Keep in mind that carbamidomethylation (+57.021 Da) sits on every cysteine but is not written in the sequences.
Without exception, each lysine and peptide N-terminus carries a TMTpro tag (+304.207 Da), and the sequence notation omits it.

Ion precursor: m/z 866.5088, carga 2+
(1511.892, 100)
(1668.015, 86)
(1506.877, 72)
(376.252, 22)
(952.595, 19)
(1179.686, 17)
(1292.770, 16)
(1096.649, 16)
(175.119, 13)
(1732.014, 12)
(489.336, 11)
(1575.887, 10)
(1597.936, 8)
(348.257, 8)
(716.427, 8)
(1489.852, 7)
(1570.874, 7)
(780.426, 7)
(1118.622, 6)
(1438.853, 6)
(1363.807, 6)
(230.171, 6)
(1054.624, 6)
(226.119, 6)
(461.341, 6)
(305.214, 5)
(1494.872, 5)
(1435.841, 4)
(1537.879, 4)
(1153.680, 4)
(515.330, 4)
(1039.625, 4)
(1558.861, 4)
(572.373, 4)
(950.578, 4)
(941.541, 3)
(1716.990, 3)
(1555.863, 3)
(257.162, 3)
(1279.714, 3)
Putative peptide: ALM(ox)GSPQLVAAVVR (near certain, 99%)
PTMs: oxidation on M3
Chemical formula: C70[13C]7H135N19[15N]2O21S
Bond coverage: 8 of 13
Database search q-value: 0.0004
Source protein: Junction plakoglobin (JUP, P14923)
Taxon: Homo sapiens
Observed mass: 1731.003 Da
Fragment annotation:
376.252	b1
952.595	y9
1179.686	y12-CH4SO
1292.770	y13-CH4SO
1096.649	y11
175.119	y1
1732.014	precursor
489.336	b2
348.257	a1
716.427	b5-CH4SO
780.426	b5
1118.622	b8
1054.624	b8-CH4SO
461.341	a2
305.214	whole tag
515.330	y5
1039.625	y10
572.373	b3-CH4SO
941.541	b7-CH4SO
257.162	y2-NH3

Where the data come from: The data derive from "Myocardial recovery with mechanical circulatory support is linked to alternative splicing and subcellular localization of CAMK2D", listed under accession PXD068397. Sample source (organism): Homo sapiens. Protease for the digest: trypsin. Instrument | Q Exactive HF-X. Note that fragments of known charge are reported as if singly charged.